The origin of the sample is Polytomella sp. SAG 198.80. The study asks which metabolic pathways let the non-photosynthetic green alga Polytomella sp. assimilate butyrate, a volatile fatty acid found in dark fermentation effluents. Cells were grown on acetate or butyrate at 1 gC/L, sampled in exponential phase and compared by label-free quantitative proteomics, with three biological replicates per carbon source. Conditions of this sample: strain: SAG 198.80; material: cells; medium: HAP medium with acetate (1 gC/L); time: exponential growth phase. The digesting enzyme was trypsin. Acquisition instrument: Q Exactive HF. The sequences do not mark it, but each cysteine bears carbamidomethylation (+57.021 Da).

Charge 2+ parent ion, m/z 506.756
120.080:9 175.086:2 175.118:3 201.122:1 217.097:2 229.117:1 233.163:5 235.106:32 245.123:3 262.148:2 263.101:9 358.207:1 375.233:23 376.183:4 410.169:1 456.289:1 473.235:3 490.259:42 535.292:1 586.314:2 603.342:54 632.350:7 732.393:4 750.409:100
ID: DFFIDLSR
Reliability: firm
Other possibilities: none close
PTMs: none; Molecular formula: C47H69N11O14; Share of listed intensity explained: 94%; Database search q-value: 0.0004; Observed mass: 1011.497 Da; Stretches of unproven order: D1-F2
Ion assignments:
- 750.409: y6
- 603.342: y5
- 490.259: y4
- 235.106: a2
- 375.233: y3
- 263.101: b2
- 120.080: immonium F
- 376.183: internal-FID
- 732.393: y6-18
- 175.118: y1
- 245.123: y2-17
- 473.235: y4-17
- 262.148: y2
- 586.314: y5-17
- 201.122: internal-LS
- 410.169: b3
- 358.207: y3-17
- 229.117: internal-ID